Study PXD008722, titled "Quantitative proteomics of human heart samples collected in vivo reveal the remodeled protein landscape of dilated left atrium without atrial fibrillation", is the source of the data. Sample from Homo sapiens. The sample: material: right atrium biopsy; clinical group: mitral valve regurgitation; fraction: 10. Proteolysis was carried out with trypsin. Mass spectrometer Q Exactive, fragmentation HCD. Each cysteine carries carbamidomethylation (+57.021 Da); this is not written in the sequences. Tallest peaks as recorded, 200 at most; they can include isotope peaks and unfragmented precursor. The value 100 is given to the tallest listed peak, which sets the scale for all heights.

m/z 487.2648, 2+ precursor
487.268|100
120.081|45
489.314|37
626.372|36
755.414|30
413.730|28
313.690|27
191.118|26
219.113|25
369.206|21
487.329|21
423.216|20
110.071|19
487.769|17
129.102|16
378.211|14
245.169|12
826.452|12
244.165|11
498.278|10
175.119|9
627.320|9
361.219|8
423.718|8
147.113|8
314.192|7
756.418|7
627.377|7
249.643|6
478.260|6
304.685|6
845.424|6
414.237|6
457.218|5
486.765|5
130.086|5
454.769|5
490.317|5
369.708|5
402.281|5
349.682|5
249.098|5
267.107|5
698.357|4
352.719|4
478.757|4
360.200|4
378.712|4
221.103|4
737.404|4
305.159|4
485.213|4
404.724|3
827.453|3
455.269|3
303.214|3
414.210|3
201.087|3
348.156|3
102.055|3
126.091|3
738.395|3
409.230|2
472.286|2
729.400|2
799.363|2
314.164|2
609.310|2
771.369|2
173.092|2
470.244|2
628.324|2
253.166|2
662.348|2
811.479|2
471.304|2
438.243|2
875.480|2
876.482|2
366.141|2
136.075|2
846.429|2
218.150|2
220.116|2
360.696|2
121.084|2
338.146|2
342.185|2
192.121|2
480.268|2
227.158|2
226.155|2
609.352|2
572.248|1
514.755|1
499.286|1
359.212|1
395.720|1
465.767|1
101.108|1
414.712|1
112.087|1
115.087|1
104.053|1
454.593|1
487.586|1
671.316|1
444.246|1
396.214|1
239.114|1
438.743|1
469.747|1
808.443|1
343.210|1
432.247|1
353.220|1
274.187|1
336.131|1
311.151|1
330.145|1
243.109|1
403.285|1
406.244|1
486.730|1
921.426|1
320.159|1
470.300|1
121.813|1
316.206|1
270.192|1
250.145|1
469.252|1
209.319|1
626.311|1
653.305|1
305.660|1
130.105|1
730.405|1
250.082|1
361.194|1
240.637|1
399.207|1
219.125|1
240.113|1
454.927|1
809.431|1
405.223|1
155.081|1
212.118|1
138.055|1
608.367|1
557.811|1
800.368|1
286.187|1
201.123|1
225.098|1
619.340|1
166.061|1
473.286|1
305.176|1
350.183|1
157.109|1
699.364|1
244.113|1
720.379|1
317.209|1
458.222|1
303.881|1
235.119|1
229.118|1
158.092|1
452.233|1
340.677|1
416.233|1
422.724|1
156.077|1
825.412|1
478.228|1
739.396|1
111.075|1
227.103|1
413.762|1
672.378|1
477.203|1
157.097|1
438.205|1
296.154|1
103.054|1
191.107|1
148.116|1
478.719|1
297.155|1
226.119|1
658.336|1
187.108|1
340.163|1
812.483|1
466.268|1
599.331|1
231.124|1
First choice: FAEHSVRK
Probability: 0.99
Mods: none; Elemental formula: C43H68N14O12; Error: +1.0 ppm; Matched intensity: 69%; Observed mass: 972.515 Da; Residues the ladder does not order: none
Peak assignments:
| m/z | ion |
|---|---|
| 101.108 | imm(K) |
| 102.055 | imm(E) |
| 110.071 | imm(H) |
| 111.075 | imm(H) iso1 |
| 112.087 | imm(R-NH3) |
| 120.081 | imm(F) |
| 121.084 | imm(F) iso1 |
| 129.102 | y1-H2O |
| 130.086 | y1-NH3 |
| 130.105 | y1-H2O iso1 |
| 147.113 | y1 |
| 148.116 | y1 iso1 |
| 173.092 | int AE-CO |
| 187.108 | int SV |
| 191.118 | a2 |
| 192.121 | a2 iso1 |
| 201.087 | int AE |
| 219.113 | b2 |
| 220.116 | b2 iso1 |
| 225.098 | int HS |
| 239.114 | int EH-CO |
| 243.109 | b4(2+) |
| 249.098 | int EH-H2O |
| 267.107 | int EH |
| 286.187 | y2-NH3 |
| 303.214 | y2 |
| 304.685 | y5-H2O(2+) |
| 305.176 | y5-NH3(2+) |
| 313.690 | y5(2+) |
| 314.192 | y5(2+) iso1 |
| 320.159 | a3 |
| 330.145 | b3-H2O |
| 338.146 | int AEH |
| 343.210 | int SVR |
| 348.156 | b3 |
| 369.206 | y6-H2O(2+) |
| 369.708 | y6-H2O(2+) iso1 |
| 378.211 | y6(2+) |
| 378.712 | y6(2+) iso1 |
| 402.281 | y3 |
| 403.285 | y3 iso1 |
| 404.724 | y7-H2O(2+) |
| 405.223 | y7-H2O(2+) iso1 |
| 413.730 | y7(2+) |
| 414.210 | b7(2+) |
| 414.712 | b7(2+) iso1 |
| 457.218 | a4 |
| 458.222 | a4 iso1 |
| 471.304 | y4-H2O |
| 472.286 | y4-NH3 |
| 473.286 | y4-NH3 iso1 |
| 478.260 | parent-H2O(2+) |
| 480.268 | int HSVR |
| 485.213 | b4 |
| 487.268 | parent(2+) |
| 487.769 | parent(2+) iso1 |
| 489.314 | y4 |
| 490.317 | y4 iso1 |
| 572.248 | b5 |
| 608.367 | y5-H2O |
| 609.352 | y5-NH3 |
| 626.372 | y5 |
| 627.377 | y5 iso1 |
| 653.305 | b6-H2O |
| 671.316 | b6 |
| 737.404 | y6-H2O |
| 738.395 | y6-NH3 |
| 739.396 | y6-NH3 iso1 |
| 755.414 | y6 |
| 756.418 | y6 iso1 |
| 808.443 | y7-H2O |
| 809.431 | y7-NH3 |
| 826.452 | y7 |
| 827.453 | y7 iso1 |